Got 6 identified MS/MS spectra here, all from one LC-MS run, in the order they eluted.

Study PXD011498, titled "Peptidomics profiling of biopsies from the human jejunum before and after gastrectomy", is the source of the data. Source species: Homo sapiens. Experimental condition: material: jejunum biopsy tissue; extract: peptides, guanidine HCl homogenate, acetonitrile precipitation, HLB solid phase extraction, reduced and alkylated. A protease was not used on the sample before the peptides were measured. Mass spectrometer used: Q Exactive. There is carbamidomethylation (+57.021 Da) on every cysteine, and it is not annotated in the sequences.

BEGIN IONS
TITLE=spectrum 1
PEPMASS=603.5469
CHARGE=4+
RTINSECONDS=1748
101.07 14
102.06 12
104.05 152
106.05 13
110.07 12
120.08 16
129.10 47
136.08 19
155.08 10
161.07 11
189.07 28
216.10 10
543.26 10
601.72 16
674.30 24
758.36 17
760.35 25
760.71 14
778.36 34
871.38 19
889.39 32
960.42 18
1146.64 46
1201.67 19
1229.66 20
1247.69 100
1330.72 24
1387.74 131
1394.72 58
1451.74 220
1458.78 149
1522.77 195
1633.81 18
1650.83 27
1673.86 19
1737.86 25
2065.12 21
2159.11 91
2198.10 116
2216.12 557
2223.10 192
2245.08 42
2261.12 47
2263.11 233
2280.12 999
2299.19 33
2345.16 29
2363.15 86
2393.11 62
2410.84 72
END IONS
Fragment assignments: y1+ = 106.05 | y10+ = 1146.64 | y11+ = 1247.69 | y12+ = 1394.72 | y13+ = 1451.74 | y14+ = 1522.77 | y15+ = 1650.83 | y16+ = 1737.86 | y21+ = 2223.10 | y22+ = 2280.12 | y22+++ = 760.71 | b2+ = 189.07 | b7+ = 674.30 | b9+ = 889.39 | b10+ = 960.42 | y11-H2O+ = 1229.66 | y12-CH4SO+ = 1330.72 | y13-CH4SO+ = 1387.74 | y14-CH4SO+ = 1458.78 | y15-NH3+ = 1633.81 | y16-CH4SO+ = 1673.86 | y21-CH4SO+ = 2159.11 | y22-CH4SO+ = 2216.12 | y22-NH3+ = 2263.11 | b9-H2O+ = 871.38 | a2+ = 161.07 | internal-SQ = 216.10 | immonium Q = 101.07 | immonium M = 104.05 | immonium Y = 136.08
Call: MGSNRGASQAGM(ox)TGYGRPRQIIS
Assignment confidence: fairly confident, 90%
PTMs: oxidation on M12; Molecular formula: C97H163N35O33S2; Backbone bonds with an ion: 10 of 22; Protein: Transgelin (TAGLN, Q01995); Order not fixed by the main ion series: S3-A7, G14-I22

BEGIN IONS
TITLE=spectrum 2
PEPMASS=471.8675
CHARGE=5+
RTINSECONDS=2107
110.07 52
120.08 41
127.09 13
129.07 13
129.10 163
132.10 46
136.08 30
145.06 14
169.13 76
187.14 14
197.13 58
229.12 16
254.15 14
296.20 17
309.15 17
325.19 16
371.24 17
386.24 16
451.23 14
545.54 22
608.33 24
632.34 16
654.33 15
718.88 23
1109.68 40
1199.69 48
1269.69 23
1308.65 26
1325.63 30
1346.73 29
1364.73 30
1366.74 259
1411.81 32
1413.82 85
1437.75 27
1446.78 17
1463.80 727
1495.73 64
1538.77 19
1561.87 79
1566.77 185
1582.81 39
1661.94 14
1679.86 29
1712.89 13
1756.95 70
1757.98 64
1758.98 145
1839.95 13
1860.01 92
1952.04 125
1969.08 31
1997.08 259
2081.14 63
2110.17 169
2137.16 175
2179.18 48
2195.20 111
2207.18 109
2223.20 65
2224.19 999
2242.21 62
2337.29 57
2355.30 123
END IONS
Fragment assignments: y1+ = 132.10 | b2+ = 145.06 | b4+ = 386.24 | b15+ = 1860.01 | b16+ = 1997.08 | b17+ = 2110.17 | b18+ = 2224.19 | y2-NH3+ = 229.12 | y10-NH3+ = 1308.65 | y10-H2O++ = 654.33 | y15-H2O+ = 1952.04 | b18-NH3+ = 2207.18 | a16+ = 1969.08 | precursor+ = 2355.30 | immonium H = 110.07 | immonium F = 120.08
Call: SGKIQKFKLREQMERHLNL
Assignment confidence: fairly confident, 90%
PTMs: none; Molecular formula: C103H175N33O28S; Backbone bonds with an ion: 6 of 18; Protein: Medium-chain acyl-CoA ligase ACSF2, mitochondrial (ACSF2, Q96CM8); Order not fixed by the main ion series: S1-G2, K3-I4, Q5-R15

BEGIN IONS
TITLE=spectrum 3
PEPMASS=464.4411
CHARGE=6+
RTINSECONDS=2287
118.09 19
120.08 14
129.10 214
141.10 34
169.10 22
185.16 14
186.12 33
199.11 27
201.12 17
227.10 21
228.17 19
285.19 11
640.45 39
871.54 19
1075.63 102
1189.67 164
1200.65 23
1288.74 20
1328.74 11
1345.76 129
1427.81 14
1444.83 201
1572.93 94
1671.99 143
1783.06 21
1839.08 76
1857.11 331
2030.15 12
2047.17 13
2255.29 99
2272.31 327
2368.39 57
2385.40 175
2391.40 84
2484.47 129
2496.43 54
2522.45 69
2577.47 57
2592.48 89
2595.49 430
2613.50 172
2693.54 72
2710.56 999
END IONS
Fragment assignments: y1+ = 118.09 | y17+ = 2047.17 | y19+ = 2272.31 | y20+ = 2385.40 | y21+ = 2484.47 | y22+ = 2613.50 | y23+ = 2710.56 | b2+ = 169.10 | y17-NH3+ = 2030.15 | y19-NH3+ = 2255.29 | y20-NH3+ = 2368.39 | y22-H2O+ = 2595.49 | y23-NH3+ = 2693.54 | a2+ = 141.10 | internal-PE-CO = 199.11 | internal-PE = 227.10
Call: APEVLPKPRMRGLLARRLRNHMAV
Assignment confidence: fairly confident, 90%
PTMs: none; Molecular formula: C121H213N43O28S2; Backbone bonds with an ion: 7 of 23; Protein: Cytochrome c oxidase subunit 6C (COX6C, P09669); Order not fixed by the main ion series: P6-K7, P8-A23
Probably mixed in: GKVKVGVNGFGRIGRLVT (4+), giving b2+ = 186.12 | b3+ = 285.19 | y10+ = 1075.63 | y11+ = 1189.67 | y12+ = 1288.74 | y13+ = 1345.76 | y14+ = 1444.83 | y15+ = 1572.93 | y16+ = 1671.99

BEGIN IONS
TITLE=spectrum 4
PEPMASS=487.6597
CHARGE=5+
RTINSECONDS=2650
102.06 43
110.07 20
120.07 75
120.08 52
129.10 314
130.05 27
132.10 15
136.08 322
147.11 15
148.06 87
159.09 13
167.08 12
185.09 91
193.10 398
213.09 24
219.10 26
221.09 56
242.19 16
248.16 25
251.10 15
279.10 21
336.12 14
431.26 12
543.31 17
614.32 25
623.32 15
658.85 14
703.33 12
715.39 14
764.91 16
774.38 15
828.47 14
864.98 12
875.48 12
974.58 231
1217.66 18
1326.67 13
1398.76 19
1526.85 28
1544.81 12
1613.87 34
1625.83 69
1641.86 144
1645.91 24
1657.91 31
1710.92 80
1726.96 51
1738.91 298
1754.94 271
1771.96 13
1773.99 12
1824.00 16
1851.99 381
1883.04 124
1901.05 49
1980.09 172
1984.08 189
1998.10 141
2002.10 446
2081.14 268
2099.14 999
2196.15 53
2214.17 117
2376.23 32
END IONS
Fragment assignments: y1+ = 120.07 | y2+ = 248.16 | y13+ = 1645.91 | y14+ = 1773.99 | y16+ = 2002.10 | y17+ = 2099.14 | y18+ = 2214.17 | b2+ = 221.09 | b3+ = 336.12 | y1-H2O+ = 102.06 | y16-H2O+ = 1984.08 | y17-H2O+ = 2081.14 | y18-H2O+ = 2196.15 | a2+ = 193.10 | internal-DP-CO = 185.09 | internal-DP = 213.09 | internal-LK = 242.19 | internal-YD-CO = 251.10 | internal-YD = 279.10 | immonium Y = 136.08 | immonium W = 159.09
Call: GYDPPMKPYGRRNEIWLLKT
Assignment confidence: fairly confident, 90%
PTMs: none; Molecular formula: C112H172N30O29S; Backbone bonds with an ion: 7 of 19; Protein: Heme-binding protein 1 (HEBP1, Q9NRV9); Order not fixed by the main ion series: G1-Y2, P5-M6, P8-L18

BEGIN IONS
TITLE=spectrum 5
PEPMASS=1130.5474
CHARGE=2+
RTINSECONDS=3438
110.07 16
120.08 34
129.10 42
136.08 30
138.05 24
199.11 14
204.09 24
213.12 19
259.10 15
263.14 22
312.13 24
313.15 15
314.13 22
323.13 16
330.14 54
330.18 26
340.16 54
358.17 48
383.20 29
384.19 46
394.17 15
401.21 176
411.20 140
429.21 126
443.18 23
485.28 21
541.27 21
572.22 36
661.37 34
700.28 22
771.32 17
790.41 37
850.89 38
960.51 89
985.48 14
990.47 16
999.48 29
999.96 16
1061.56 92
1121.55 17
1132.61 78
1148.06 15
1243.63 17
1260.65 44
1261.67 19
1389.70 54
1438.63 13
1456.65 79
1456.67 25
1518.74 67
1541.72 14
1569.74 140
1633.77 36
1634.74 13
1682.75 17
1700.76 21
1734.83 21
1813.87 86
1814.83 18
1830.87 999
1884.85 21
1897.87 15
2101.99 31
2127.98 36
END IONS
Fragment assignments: y2+ = 263.14 | y5+ = 661.37 | y6+ = 790.41 | y8+ = 960.51 | y9+ = 1061.56 | y10+ = 1132.61 | y11+ = 1260.65 | y12+ = 1389.70 | y13+ = 1518.74 | y14+ = 1633.77 | y15+ = 1734.83 | y20+ = 2101.99 | b5+ = 330.14 | b6+ = 429.21 | b19+ = 1884.85 | b20++ = 999.48 | y11-NH3+ = 1243.63 | y16-H2O+ = 1813.87 | y16-NH3+ = 1814.83 | y18-H2O++ = 985.48 | b5-H2O+ = 312.13 | b6-H2O+ = 411.20 | b20-H2O++ = 990.47 | a6+ = 401.21 | internal-SGGG = 259.10 | internal-PTD = 314.13 | internal-QATG = 358.17 | internal-PTDE = 443.18 | internal-PTDEE = 572.22 | internal-PTDEEQ = 700.28
Call: ASGGGVPTDEEQATGLEREIML
Assignment confidence: confident, 99%
PTMs: none; Molecular formula: C93H154N26O37S; Backbone bonds with an ion: 15 of 21; Protein: Cytochrome c oxidase subunit 5B, mitochondrial (COX5B, P10606); Order not fixed by the main ion series: A1-S2, G15-L16, R18-E19, M21-L22

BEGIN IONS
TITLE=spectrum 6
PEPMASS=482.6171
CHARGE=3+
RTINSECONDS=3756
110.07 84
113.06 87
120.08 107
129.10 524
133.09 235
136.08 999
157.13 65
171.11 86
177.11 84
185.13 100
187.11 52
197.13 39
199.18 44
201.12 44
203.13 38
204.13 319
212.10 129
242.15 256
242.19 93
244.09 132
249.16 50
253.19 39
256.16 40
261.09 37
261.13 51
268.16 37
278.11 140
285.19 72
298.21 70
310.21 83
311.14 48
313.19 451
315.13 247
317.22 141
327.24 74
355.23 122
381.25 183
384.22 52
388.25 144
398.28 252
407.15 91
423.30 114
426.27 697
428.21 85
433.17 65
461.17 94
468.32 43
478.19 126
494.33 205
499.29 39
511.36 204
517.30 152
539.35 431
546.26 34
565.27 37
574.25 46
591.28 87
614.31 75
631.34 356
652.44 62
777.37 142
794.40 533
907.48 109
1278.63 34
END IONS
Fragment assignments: y2+ = 204.13 | y3+ = 317.22 | y4+ = 388.25 | y5+ = 517.30 | y6+ = 631.34 | y7+ = 794.40 | y8+ = 907.48 | b2+ = 171.11 | b3+ = 242.15 | b4+ = 355.23 | b5+ = 426.27 | b6+ = 539.35 | b7+ = 652.44 | y2-NH3+ = 187.11 | y5-H2O+ = 499.29 | y6-NH3+ = 614.31 | y7-NH3+ = 777.37 | a4+ = 327.24 | a5+ = 398.28 | a6+ = 511.36 | internal-AL-CO = 157.13 | internal-AL = 185.13 | internal-LK = 242.19 | internal-NE = 244.09 | internal-ALA = 256.16 | internal-YN = 278.11 | internal-LAL = 298.21 | internal-GALA = 313.19 | internal-NEA = 315.13 | internal-YNE = 407.15 | internal-NEAL = 428.21 | internal-YNEA = 478.19 | immonium Y = 136.08
Call: LGALALIYNEALKG
Assignment confidence: confident, 99%
PTMs: none; Molecular formula: C67H112N16O19; Backbone bonds with an ion: 11 of 13; Protein: Protein S100-A6 (S100A6, P06703); Order not fixed by the main ion series: L1-G2, K13-G14